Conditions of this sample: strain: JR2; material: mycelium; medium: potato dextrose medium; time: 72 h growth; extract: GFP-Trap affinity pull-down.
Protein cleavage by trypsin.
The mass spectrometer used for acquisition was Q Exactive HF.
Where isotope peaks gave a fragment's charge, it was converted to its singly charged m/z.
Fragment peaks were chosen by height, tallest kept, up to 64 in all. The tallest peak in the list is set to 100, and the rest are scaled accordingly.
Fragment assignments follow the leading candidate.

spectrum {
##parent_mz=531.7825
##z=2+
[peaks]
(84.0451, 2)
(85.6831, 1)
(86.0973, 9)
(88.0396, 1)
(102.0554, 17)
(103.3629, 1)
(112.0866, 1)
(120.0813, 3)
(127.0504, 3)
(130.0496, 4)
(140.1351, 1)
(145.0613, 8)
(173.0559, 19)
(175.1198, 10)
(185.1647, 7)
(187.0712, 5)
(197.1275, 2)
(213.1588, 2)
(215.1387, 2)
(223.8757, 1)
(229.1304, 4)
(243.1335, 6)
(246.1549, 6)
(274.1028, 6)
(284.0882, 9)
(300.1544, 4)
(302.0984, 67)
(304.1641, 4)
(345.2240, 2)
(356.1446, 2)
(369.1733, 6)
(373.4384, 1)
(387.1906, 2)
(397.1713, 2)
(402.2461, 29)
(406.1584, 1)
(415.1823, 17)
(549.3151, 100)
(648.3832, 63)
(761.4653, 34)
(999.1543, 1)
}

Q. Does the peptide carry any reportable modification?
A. No.

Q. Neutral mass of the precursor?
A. 1061.550 Da, which is the difference m/z − 1.00728 multiplied by 2.

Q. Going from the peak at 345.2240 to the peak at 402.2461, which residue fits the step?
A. The gap is 57.0221, which matches glycine (G), residue mass 57.0215.

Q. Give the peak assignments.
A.
84.0451,E-H2O immonium
86.0973,L/I immonium
88.0396,a1+
102.0554,E immonium
112.0866,R-NH3 immonium
120.0813,F immonium
145.0613,a2+
173.0559,b2+
175.1198,y1+
185.1647,int(LV-CO)
187.0712,int(GE)
213.1588,int(LV)
215.1387,int(EL-CO)
229.1304,y2-NH3+
243.1335,int(EL)
246.1549,y2+
274.1028,a3+
284.0882,b3-H2O+
300.1544,int(GEL)
302.0984,b3+
304.1641,int(VFG)
345.2240,y3+
387.1906,a4+
397.1713,b4-H2O+
402.2461,y4+
415.1823,b4+
549.3151,y5+
648.3832,y6+
761.4653,y7+

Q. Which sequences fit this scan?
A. {"DGELVFGVAR": "99%"}

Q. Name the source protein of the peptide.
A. 40S ribosomal protein S14 (BJF96_g1594, A0A2J8EM92), residues 23 to 32.

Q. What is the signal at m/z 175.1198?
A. It is y1+ at m/z 175.1198: the last residue (R), charge 1+.

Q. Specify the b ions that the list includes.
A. b2, b3 and b4.